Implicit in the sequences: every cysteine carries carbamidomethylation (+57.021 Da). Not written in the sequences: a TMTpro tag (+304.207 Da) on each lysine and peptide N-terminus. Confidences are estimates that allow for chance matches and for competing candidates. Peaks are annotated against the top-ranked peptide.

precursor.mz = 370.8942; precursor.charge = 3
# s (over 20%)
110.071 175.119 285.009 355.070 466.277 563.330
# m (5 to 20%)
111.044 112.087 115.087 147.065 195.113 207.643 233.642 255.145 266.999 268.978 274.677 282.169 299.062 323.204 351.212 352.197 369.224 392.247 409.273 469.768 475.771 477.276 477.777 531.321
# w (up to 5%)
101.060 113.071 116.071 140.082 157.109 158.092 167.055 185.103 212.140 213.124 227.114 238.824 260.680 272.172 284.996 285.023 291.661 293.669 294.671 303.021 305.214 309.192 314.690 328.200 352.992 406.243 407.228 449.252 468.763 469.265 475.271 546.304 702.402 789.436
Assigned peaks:
  175.12 y1
  272.17 y2
  369.22 y3
  466.28 y4
  233.64 y4(2+)
  563.33 y5
  282.17 y5(2+)
  392.25 b1
  274.68 b2(2+)
  323.20 b3(2+)
  157.11 y1-H2O
  158.09 y1-NH3
  255.15 y2-NH3
  351.21 y3-H2O
  352.20 y3-NH3
  449.25 y4-NH3
  546.30 y5-NH3
  702.40 y6-NH3
  531.32 b2-NH3
  314.69 b3-NH3(2+)
  112.09 imm(R-NH3)
  305.21 tag ion
Shortlist:
#1 SRPPPPR | 65%
#2 SPRPPPR | 10%
#3 something unlisted | 25%
Precursor neutral mass: 1109.661 Da

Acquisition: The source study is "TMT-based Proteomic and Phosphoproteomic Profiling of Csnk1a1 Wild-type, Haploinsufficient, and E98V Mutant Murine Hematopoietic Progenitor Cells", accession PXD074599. The biological material was derived from Mus musculus. Sample details: material: hematopoietic progenitor cells; extract: total proteome; mixed genotypes: Csnk1a1 wild type, heterozygous floxed, haploinsufficient, E98V mutant; fraction: 28. Proteins were subjected to digestion with trypsin. Fragmentation was carried out by HCD, with Orbitrap Exploris 480 as the instrument.